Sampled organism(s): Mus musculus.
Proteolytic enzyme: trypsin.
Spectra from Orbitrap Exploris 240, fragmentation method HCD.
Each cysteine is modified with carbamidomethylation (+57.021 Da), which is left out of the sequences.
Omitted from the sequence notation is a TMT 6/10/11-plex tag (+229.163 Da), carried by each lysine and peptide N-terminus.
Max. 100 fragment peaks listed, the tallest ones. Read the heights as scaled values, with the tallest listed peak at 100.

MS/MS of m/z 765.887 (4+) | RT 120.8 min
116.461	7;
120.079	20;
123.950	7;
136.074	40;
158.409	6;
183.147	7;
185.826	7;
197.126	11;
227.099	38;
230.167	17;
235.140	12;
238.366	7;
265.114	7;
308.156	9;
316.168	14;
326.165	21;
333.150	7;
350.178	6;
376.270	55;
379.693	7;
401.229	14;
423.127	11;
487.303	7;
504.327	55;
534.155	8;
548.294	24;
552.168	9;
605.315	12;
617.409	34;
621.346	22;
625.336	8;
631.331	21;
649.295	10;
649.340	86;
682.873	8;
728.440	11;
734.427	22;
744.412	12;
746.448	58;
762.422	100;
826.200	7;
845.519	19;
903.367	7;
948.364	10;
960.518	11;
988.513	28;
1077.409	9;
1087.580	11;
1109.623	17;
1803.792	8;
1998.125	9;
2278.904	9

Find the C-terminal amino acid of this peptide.
Lysine, written K.

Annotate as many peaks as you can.
376.27 -> y1 +K | 504.33 -> y2 +Q | 617.41 -> y3 +L | 746.45 -> y4 +E | 845.52 -> y5 +V | 1109.62 -> y7 +TY | 401.23 -> b2 +GN | 548.29 -> b3 +F | 649.34 -> b4 +T | 762.42 -> b5 +L | 988.51 -> b7 +PE | 1087.58 -> b8 +V | 487.30 -> y2-NH3 | 728.44 -> y4-H2O | 631.33 -> b4-H2O | 744.41 -> b5-H2O | 621.35 -> a4 | 734.43 -> a5 | 960.52 -> a7 | 227.10 -> internal PE | 265.11 -> internal TY | 308.16 -> internal PEV-H2O | 326.17 -> internal PEV | 423.13 -> internal CFD | 552.17 -> internal ECFD | 120.08 -> imm(F) | 136.07 -> imm(Y) | 230.17 -> whole tag

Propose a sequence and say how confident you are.
1) GNFTLPEVAECFDEITYVELQK, confident